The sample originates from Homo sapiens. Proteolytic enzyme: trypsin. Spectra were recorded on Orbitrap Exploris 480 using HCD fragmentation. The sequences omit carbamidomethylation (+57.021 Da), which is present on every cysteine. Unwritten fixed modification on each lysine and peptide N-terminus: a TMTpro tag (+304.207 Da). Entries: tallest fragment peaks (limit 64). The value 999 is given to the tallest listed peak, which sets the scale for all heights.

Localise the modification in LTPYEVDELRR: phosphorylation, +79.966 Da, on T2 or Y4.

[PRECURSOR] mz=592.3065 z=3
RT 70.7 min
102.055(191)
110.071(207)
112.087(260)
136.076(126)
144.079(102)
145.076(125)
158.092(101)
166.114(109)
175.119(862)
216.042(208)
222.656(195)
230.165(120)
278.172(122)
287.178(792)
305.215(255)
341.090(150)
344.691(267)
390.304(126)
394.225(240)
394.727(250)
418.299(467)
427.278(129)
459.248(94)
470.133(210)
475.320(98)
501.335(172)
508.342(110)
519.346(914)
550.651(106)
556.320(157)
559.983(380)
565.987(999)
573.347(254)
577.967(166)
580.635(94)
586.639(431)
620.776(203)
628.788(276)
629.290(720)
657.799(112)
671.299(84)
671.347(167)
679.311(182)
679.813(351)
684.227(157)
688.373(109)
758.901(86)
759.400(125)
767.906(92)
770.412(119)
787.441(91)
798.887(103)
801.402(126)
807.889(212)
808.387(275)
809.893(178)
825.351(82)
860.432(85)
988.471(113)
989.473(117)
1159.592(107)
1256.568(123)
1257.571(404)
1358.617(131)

Site assignment: Y4 (LTPY[+79.9663]EVDELRR). Localization to Y4 is in line with b2 at 519.346, y9 2+ at 628.788 and y9 at 1256.568; localization to T2 is not.

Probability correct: 99%
Explained peaks: y1 (175.12), y2 2+ (166.11), y3 2+ (222.66), y4 (573.35), y4 2+ (287.18), y5 (688.37), y5 2+ (344.69), y6 (787.44), y6 2+ (394.23), y9 (1256.57), y9 2+ (628.79), y10 2+ (679.31), b1 (418.30), b2 (519.35), b5 (988.47), y1-NH3 (158.09), y3-NH3 (427.28), y4-NH3 (556.32), y4-H2O 2+ (278.17), y5-NH3 (671.35), y6-NH3 (770.41), b2-H2O (501.34), a1 (390.30), internal PY[+79.9663] (341.09), internal PY[+79.9663]E (470.13), internal PY[+79.9663]EVD (684.23), imm(E) (102.06), imm(R-NH3) (112.09), imm(Y) (136.08), imm(Y(ph)) (216.04), intact tag (305.22), b5 M+1 (989.47)